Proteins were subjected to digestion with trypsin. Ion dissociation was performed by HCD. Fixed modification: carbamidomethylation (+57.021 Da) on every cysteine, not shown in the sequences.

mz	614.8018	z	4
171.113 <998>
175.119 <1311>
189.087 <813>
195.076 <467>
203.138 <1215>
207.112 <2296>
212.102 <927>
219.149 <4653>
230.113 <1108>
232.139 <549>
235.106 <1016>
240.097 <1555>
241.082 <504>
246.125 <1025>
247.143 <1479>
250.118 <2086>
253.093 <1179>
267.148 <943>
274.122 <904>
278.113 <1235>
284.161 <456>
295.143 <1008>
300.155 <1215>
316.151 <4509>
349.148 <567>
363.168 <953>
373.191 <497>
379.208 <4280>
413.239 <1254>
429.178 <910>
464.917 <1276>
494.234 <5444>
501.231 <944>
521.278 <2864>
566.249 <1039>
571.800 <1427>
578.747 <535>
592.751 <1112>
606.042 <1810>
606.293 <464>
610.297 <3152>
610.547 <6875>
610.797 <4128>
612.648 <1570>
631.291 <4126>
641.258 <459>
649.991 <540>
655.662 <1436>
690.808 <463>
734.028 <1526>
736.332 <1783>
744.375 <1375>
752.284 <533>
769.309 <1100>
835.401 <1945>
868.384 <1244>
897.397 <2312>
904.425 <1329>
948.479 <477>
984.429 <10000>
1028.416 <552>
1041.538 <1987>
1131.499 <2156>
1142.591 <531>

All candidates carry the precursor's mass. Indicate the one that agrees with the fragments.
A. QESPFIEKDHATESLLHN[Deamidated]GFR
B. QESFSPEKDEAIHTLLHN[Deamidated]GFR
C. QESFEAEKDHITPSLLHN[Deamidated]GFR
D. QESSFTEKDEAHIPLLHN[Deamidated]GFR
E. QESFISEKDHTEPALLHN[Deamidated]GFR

Final answer: C, QESFEAEKDHITPSLLHN[Deamidated]GFR.

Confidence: near certain, 99%
Fragment annotation:
  175.12 y1
  207.11 internal-SF-CO
  230.11 a2
  235.11 internal-SF
  240.10 b2-H2O
  241.08 b2-NH3
  253.09 internal-DH
  316.15 y5++
  379.21 y3
  464.92 y12+++
  494.23 y4
  521.28 y9++
  571.80 y10++
  592.75 b10-NH3++
  610.30 precursor-H2O++++
  610.55 precursor-NH3++++
  610.80 precursor-NH3++++ 13C
  612.65 y16+++
  631.29 y5
  655.66 y17+++
  744.38 y6
  1041.54 y9
  1142.59 y10